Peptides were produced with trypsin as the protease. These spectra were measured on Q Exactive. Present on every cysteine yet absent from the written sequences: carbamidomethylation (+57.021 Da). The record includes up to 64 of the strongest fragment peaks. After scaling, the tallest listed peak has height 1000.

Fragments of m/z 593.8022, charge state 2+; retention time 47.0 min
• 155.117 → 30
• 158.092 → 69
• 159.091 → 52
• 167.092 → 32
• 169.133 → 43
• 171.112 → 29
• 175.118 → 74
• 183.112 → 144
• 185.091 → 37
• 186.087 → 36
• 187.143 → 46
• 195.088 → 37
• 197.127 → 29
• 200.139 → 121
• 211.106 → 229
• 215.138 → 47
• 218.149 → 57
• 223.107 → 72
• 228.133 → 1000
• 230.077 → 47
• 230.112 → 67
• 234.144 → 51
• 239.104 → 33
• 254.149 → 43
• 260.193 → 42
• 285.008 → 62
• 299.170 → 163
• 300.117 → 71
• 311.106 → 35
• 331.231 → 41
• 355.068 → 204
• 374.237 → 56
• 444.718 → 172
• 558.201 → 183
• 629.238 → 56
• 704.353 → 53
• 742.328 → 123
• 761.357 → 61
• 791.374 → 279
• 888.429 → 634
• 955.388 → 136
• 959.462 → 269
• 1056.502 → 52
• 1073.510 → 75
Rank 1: LNAPSDEEIAK
Probability: 99%
Chemical formula: C50H83N13O20
Calculated mass: 1185.5877 Da
Explained intensity: 66%
Cleavages seen: 6 of 10
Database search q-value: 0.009
Neutral mass: 1185.590 Da
Order not fixed by the main ion series: S5-E8, A10-K11
Matched peaks:
b(2)+	228.133
y(8)+	888.429
y(7)+	791.374
y(9)+	959.462
b(2)-NH3+	211.106
internal-PSDEE	558.201
y(8)++	444.718
b(3)+	299.170
a(2)+	200.139
y(10)+	1073.510
internal-PSD	300.117
internal-NA-CO	158.092
y(2)+	218.149
y(3)+	331.231
internal-PS	185.091
internal-NA	186.087